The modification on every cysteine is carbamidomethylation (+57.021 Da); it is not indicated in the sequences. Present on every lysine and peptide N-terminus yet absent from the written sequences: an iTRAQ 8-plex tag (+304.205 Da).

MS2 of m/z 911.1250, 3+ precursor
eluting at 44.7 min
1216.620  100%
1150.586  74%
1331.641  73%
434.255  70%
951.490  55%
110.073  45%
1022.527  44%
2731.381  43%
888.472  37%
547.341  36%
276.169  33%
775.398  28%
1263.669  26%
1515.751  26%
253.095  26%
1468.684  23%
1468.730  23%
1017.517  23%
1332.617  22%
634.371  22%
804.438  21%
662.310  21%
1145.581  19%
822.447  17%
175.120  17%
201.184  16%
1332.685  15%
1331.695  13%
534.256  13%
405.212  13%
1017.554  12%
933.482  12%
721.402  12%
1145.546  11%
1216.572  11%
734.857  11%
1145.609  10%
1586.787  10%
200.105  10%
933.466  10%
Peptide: ELSSTEAQLHDAQELLQEETR
ID confidence: confident, 99%
Alternatives: none
Calculated monoisotopic mass: 2730.3615 Da | Cleavages seen: 20 of 20 | Protein: Myosin heavy chain 14 (MYH14, A0ABI8A7B1) | Protein's organism: Felis catus | Measured neutral mass: 2730.353 Da | Stretches of unproven order: none
Fragment ions: 110.073 (imm H) | 175.120 (y1) | 253.095 (int HD) | 276.169 (y2) | 405.212 (y3) | 434.255 (b1) | 534.256 (y4) | 547.341 (b2) | 634.371 (b3) | 662.310 (y5) | 721.402 (b4) | 734.857 (y12(2+)) | 775.398 (y6) | 804.438 (b5-18) | 822.447 (b5) | 888.472 (y7) | 933.482 (b6-18) | 951.490 (b6) | 1017.517 (y8) | 1022.527 (b7) | 1145.581 (y9) | 1150.586 (b8) | 1216.620 (y10) | 1263.669 (b9) | 1331.641 (y11) | 1468.684 (y12) | 1515.751 (b11) | 1586.787 (b12) | 2731.381 (prec)

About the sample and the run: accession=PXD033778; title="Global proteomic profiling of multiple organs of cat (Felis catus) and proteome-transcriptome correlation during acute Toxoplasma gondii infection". The sample analysed here came from Felis catus. Sample details: time: 7 days post-infection. Enzyme used for proteolysis: trypsin. Acquisition instrument: TripleTOF 5600.